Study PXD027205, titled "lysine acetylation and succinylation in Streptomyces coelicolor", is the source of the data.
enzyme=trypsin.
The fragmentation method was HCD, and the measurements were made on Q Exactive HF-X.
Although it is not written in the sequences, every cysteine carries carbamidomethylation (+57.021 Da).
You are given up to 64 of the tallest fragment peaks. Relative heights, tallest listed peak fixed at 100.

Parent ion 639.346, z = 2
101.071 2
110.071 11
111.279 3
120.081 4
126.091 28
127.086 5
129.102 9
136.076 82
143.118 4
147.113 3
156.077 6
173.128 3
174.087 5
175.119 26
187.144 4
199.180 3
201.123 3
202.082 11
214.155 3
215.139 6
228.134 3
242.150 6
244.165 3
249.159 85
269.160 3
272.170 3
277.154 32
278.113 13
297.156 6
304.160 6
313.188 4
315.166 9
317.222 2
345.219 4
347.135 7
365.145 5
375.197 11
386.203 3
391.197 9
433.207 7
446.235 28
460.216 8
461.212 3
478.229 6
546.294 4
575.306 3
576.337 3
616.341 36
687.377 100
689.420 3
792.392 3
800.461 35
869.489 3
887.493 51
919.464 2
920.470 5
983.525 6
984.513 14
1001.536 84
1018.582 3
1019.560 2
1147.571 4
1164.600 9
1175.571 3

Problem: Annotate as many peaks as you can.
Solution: y1 +R = 175.119 | y2 +E = 304.160 | y3 +A = 375.197 | y4 +A = 446.235 | y5 +K(ac) = 616.341 | y6 +A = 687.377 | y7 +L = 800.461 | y8 +S = 887.493 | y9 +N = 1001.536 | y10 +Y = 1164.600 | b2 +LY = 277.154 | b3 +N = 391.197 | b4 +S = 478.229 | y8-H2O = 869.489 | y9-H2O = 983.525 | y9-NH3 = 984.513 | y10-NH3 = 1147.571 | b4-H2O = 460.216 | a2 = 249.159 | internal SL-CO = 173.128 | internal NS-CO = 174.087 | internal SL = 201.123 | internal NS = 202.082 | internal AK(ac)-CO = 214.155 | internal AK(ac) = 242.150 | internal YN = 278.113 | internal NSL-H2O = 297.156 | internal AK(ac)A = 313.188 | internal NSL = 315.166 | internal YNS-H2O = 347.135 | internal YNS = 365.145 | internal NSLA = 386.203 | immonium K(ac)-NH3 = 126.091 | immonium Y = 136.076 | immonium K(ac) = 143.118

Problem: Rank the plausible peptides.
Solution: LYNSLAK(ac)AAER, confident

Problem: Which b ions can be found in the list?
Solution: b2, b3 and b4.

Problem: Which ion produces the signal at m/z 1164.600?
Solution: m/z 1164.600: y10, the last 10 residues (YNSLAKAAER), charge 1+.

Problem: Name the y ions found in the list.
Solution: y1, y2, y3, y4, y5, y6, y7, y8, y9 and y10.